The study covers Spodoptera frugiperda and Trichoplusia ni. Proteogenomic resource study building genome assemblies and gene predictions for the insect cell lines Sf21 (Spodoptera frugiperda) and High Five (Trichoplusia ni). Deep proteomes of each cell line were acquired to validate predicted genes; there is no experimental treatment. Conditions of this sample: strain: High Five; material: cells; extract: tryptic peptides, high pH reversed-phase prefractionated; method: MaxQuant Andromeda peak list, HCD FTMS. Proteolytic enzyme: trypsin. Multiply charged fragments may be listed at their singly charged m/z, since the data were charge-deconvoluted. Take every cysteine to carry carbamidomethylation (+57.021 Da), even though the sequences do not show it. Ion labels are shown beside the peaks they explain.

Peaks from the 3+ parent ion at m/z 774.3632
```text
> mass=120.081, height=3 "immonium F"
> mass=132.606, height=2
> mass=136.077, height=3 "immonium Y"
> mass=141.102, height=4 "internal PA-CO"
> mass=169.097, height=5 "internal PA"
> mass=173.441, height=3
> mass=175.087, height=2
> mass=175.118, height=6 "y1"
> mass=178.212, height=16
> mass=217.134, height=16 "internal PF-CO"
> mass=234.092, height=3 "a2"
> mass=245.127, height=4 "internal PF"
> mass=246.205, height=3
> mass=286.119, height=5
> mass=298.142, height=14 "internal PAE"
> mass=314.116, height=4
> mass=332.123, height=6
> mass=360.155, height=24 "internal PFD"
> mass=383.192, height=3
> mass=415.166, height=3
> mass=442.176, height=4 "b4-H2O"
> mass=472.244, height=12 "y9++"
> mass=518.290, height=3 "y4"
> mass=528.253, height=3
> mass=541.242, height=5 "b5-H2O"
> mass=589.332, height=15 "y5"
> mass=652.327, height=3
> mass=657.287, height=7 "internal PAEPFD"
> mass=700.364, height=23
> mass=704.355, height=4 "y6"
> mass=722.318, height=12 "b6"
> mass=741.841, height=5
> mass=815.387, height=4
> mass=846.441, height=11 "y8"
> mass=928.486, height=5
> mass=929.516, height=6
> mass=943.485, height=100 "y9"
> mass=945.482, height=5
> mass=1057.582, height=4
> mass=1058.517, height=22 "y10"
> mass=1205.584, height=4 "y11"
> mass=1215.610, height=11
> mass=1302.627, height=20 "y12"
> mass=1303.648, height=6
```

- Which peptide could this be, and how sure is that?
  CTPTVYPAEPFDPAADAETLR
Probability: 0.99

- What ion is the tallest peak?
  Ion: y9. m/z: 943.485. Corresponds to the last 9 residues (PAADAETLR), charge 1+.